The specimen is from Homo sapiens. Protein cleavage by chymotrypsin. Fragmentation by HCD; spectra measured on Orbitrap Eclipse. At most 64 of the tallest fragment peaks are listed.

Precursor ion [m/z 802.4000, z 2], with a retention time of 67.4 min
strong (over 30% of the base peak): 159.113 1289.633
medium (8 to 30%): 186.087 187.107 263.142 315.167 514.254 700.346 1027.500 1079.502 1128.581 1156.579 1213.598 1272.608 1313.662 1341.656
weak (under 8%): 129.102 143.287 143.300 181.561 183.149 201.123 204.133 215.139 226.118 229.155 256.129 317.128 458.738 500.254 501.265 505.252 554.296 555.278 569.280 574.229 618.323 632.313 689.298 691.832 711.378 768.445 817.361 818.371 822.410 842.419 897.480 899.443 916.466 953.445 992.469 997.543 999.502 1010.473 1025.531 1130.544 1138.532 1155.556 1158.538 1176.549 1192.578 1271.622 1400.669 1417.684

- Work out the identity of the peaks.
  [(263.142, "y2 +ML"), (992.469, "y8"), (1079.502, "y9 +S"), (1192.578, "y10 +I"), (1289.633, "y11 +P"), (1417.684, "y12 +Q"), (187.107, "b2 +SV"), (315.167, "b3 +Q"), (897.480, "b8"), (1025.531, "b9 +Q"), (1156.579, "b10 +M"), (1213.598, "b11 +G"), (1341.656, "b12 +Q"), (1271.622, "y11-H2O"), (1272.608, "y11-NH3"), (1400.669, "y12-NH3"), (700.346, "y12-H2O^2+"), (159.113, "a2"), (997.543, "a9"), (1128.581, "a10"), (1313.662, "a12"), (186.087, "internal-GQ"), (201.123, "internal-IS"), (226.118, "internal-QP"), (317.128, "internal-QMG"), (711.378, "internal-PISREQ")]

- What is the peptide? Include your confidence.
  SVQPISREQMGQML [99%]

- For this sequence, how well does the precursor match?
  Referenced to the computed m/z of 802.4002, the error is -0.2 ppm.

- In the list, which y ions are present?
  y2, y8, y9, y10, y11 and y12.